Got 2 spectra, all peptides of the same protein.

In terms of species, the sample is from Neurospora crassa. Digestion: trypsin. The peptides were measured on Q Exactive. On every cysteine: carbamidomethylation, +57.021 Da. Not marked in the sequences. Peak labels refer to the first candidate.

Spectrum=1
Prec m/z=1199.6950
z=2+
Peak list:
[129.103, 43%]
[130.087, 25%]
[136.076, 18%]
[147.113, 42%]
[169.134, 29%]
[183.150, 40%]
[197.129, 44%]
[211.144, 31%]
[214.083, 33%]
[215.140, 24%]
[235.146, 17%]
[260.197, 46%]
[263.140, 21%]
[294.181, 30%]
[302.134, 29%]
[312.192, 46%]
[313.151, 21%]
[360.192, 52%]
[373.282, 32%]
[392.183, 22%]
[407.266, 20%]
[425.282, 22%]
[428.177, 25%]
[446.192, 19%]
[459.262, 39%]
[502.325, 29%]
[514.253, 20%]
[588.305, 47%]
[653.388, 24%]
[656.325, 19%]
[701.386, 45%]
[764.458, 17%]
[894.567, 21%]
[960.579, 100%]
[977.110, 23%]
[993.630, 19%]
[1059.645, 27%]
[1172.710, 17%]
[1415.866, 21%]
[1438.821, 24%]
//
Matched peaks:
147.113,y1
260.197,y2
373.282,y3
502.325,y4
764.458,y6
960.579,y8
1059.645,y9
1415.866,y12
977.110,y17(2+)
446.192,b5
656.325,b7
1438.821,b14
129.103,y1-H2O
130.087,y1-NH3
214.083,b3-H2O
313.151,b4-H2O
428.177,b5-H2O
169.134,internal VP-CO
183.150,internal PI-CO
197.129,internal VP
211.144,internal PI
215.140,internal IT
235.146,internal VY-CO
263.140,internal VY
294.181,internal PIT-H2O
302.134,internal SVD
312.192,internal PIT
360.192,internal PVY
392.183,internal YVE
459.262,internal VPVY
588.305,internal PVYVE
653.388,internal PITLLD
701.386,internal PVYVEL
136.076,Y immonium
Best match: GSSVDPITLLDKLVPVYVELLK
Assignment confidence: 0.99

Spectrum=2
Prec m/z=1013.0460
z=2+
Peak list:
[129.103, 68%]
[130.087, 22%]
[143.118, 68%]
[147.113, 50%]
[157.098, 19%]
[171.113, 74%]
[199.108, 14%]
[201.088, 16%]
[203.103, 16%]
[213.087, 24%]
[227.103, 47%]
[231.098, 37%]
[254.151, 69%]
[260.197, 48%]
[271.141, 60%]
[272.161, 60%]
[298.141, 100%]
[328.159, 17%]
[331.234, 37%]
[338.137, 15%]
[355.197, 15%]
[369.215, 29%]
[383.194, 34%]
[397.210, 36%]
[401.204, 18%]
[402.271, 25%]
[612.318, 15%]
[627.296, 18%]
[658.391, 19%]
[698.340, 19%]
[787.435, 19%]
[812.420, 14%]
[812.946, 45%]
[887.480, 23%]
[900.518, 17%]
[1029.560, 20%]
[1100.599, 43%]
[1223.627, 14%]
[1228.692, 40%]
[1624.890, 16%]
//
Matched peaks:
147.113,y1
260.197,y2
331.234,y3
402.271,y4
658.391,y7
787.435,y8
900.518,y9
1029.560,y10
1100.599,y11
1228.692,y12
1624.890,y16
812.946,y16(2+)
171.113,b2
272.161,b3
401.204,b4
627.296,b6
698.340,b7
812.420,b16(2+)
129.103,y1-H2O
130.087,y1-NH3
254.151,b3-H2O
383.194,b4-H2O
143.118,a2
199.108,internal EP-CO
201.088,internal EA
203.103,internal TE-CO
213.087,internal TE-H2O
227.103,internal EP
231.098,internal TE
298.141,internal PEA
397.210,internal PEAV
Best match: AVTEPEAVKAELEANAAAIK
Assignment confidence: 0.99

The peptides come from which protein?
5-methyltetrahydropteroyltriglutamate--homocysteine S-methyltransferase (met-8, Q1K5P6).

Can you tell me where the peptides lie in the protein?
GSSVDPITLLDKLVPVYVELLK (175-196), AVTEPEAVKAELEANAAAIK (370-389).

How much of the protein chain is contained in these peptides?
They cover 42 of 769 residues (5%).